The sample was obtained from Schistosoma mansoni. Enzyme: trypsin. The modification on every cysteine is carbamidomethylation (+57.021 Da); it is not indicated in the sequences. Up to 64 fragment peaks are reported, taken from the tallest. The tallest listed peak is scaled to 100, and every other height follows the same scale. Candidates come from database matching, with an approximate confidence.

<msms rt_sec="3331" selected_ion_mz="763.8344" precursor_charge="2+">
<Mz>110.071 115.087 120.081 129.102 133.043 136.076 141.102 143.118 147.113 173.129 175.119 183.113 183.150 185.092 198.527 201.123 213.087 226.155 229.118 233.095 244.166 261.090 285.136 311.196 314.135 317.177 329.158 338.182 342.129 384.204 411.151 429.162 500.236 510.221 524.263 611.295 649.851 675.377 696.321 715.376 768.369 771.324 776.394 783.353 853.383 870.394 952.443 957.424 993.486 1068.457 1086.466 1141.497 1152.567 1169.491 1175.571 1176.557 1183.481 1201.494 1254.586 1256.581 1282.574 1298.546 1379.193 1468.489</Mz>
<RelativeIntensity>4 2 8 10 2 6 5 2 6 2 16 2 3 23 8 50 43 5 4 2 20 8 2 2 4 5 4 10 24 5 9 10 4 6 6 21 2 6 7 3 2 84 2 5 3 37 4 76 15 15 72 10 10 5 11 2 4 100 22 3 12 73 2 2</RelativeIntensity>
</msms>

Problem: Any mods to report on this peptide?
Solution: Modifications to report: none.

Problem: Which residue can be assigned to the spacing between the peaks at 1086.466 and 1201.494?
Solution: The distance between the peaks is 115.028, which fits the residue mass of aspartate (D), 115.027.

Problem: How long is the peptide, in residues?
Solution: Peptide length = 12 residues.

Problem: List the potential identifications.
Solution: DIPDESVCSWYR
Reliability: very high

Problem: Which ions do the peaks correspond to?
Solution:
1201.494 → y9
771.324 → y5
957.424 → y7
1298.546 → y10
1086.466 → y8
201.123 → a2
213.087 → internal PD
870.394 → y6
342.129 → internal PDE
185.092 → internal PD-CO
611.295 → y4
175.119 → y1
1068.457 → y8-H2O
338.182 → y2
429.162 → internal PDES
136.076 → imm. Y
524.263 → y3
1183.481 → y9-H2O
229.118 → b2
133.043 → imm. C(cam)
Likely interfering peptide: FHVPGETISSQIPISPSYSDK (3+), giving y1 147.113, b2 285.136, b3 384.204, y6 696.321, b7 768.369, y7 783.353, y9 993.486